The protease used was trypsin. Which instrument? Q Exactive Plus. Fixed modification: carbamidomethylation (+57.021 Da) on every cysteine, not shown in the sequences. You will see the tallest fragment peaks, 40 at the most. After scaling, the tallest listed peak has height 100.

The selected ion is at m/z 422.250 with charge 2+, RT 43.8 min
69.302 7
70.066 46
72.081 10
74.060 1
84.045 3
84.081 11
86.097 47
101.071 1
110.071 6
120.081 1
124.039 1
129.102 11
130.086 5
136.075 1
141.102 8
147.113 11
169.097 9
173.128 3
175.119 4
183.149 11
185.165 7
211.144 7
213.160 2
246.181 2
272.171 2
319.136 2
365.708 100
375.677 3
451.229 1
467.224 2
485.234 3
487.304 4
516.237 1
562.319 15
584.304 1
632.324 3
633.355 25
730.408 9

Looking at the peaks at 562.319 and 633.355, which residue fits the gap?
The spacing comes out at 71.036. That corresponds to alanine (A), residue mass 71.037.

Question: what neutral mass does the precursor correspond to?
842.485 Da, i.e. (m/z − 1.00728) × 2.

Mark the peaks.
147.113 y1 +K
246.181 y2 +V
562.319 y6
633.355 y7 +A
730.408 y8 +P
365.708 y8²⁺
211.144 b2 +LP
129.102 y1-H2O
130.086 y1-NH3
183.149 a2
141.102 PA-CO internal
169.097 PA internal
485.234 PAGSTA internal
70.066 Imm-P
72.081 Imm-V
74.060 Imm-T
84.081 Imm-K-NH3
86.097 Imm-L/I

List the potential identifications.
LPAGSTAVK (0.98)

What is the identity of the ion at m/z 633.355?
The ion at m/z 633.355 is y7, corresponding to the last 7 residues (AGSTAVK), charge 1+.

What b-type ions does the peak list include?
b2.